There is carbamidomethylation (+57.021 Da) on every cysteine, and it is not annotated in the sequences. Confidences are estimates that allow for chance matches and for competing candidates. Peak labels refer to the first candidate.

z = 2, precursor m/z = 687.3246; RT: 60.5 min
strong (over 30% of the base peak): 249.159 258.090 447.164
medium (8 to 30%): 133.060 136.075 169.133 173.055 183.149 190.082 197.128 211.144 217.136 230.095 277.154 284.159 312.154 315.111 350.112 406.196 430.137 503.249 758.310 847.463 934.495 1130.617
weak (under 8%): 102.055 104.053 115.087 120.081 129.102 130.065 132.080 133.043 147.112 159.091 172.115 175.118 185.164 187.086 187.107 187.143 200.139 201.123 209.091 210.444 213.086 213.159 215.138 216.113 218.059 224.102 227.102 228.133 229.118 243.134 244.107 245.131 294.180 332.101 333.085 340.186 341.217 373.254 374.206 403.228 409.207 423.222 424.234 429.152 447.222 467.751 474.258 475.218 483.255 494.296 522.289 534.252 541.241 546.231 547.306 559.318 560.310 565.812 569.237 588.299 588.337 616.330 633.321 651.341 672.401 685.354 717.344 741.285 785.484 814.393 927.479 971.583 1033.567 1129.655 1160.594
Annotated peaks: E immonium = 102.055, C(cam) immonium = 133.043, y1 = 133.060, Y immonium = 136.075, internal VP-CO = 169.133, y2-NH3 = 173.055, internal PI-CO = 183.149, y2 = 190.082, internal VP = 197.128, internal EP-H2O = 209.091, internal PI = 211.144, internal PD = 213.086, internal IE-CO = 215.138, internal CG = 218.059, internal EP = 227.102, internal PC-CO = 230.095, internal IE = 243.134, a2 = 249.159, internal PC = 258.090, b2 = 277.154, internal PDV = 312.154, internal PCG = 315.111, y3-H2O = 332.101, y3-NH3 = 333.085, internal IEP = 340.186, y3 = 350.112, b3 = 406.196, internal PDVP = 409.207, internal PIPD = 423.222, y4-H2O = 429.152, y4-NH3 = 430.137, y4 = 447.164, b4 = 503.249, internal PIPDV = 522.289, y5 = 546.231, internal PDVPC = 569.237, a5 = 588.337, b5 = 616.330, y7-NH3 = 741.285, y7 = 758.310, b8 = 927.479
What it could be:
#1 YIEPIPDVPCGN (99%)
Molecular formula: C61H92N14O20S
Theoretical neutral mass: 1372.6333 Da
Mass error: +1.0 ppm
Cleavages seen: 9 of 11
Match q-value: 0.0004
Specificity: one end was not made by the enzyme

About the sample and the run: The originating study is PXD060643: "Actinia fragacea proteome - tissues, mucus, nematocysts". The sample under study is from Actinia fragacea. Experimental condition: material: nematocysts; extract: SDT buffer protein extract, trypsin digest. Digestion was done with trypsin. Spectra were acquired on Q Exactive HF.